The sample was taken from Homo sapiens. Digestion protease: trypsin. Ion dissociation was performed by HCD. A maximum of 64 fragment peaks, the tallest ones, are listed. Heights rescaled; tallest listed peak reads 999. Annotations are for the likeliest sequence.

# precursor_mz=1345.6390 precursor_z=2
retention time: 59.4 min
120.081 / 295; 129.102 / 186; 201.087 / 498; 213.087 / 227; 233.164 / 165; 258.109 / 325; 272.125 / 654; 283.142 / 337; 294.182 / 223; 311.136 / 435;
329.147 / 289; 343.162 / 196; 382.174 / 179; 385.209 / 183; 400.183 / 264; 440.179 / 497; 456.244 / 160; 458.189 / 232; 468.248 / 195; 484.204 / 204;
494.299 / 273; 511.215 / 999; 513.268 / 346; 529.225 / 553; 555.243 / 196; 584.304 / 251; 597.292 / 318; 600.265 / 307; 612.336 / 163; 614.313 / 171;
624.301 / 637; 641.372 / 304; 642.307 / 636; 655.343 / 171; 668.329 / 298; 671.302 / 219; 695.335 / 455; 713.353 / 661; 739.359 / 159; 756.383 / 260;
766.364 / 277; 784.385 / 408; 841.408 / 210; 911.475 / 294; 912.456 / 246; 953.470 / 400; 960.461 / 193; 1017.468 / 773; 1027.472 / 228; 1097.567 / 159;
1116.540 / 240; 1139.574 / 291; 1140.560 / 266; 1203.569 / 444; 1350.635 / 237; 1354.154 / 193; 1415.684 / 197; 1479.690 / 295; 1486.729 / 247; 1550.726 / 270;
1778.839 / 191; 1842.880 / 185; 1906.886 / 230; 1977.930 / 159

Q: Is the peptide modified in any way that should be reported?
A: Yes (oxidation on M21).

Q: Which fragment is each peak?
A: 294.182 y2, 494.299 y4, 641.372 y5, 756.383 y6, 960.461 y8, 1017.468 y9, 1116.540 y10, 1203.569 y11, 1350.635 y12, 1479.690 y13, 1550.726 y14, 1778.839 y16, 1906.886 y18, 1977.930 y19, 258.109 b3, 329.147 b4, 458.189 b5, 529.225 b6, 642.307 b7, 713.353 b8, 784.385 b9, 841.408 b10, 912.456 b11, 1027.472 b12, 1140.560 b13, 129.102 y1-H2O, 739.359 y6-NH3, 953.470 y9-CH4SO, 1139.574 y11-CH4SO, 1415.684 y13-CH4SO, 1486.729 y14-CH4SO, 311.136 b4-H2O, 440.179 b5-H2O, 511.215 b6-H2O, 624.301 b7-H2O, 695.335 b8-H2O, 766.364 b9-H2O, 614.313 a7, 201.087 int(AE), 272.125 int(AAE), 343.162 int(AAEA), 385.209 int(AEAL), 120.081 imm F

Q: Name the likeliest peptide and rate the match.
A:
1) EGAAEALAAGADIAEFSVGGM(ox)DFSLFK | 99%

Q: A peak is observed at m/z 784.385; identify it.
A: m/z 784.385: b9, the first 9 residues (EGAAEALAA), charge 1+.

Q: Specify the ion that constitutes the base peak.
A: The ion b6-H2O gives the peak at m/z 511.215; it corresponds to the first 6 residues (EGAAEA), charge 1+ after loss of water.

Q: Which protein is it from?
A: UDP-glucose:glycoprotein glucosyltransferase 1 (UGGT1, Q9NYU2), residues 836 to 862.

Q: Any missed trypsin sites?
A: It has none.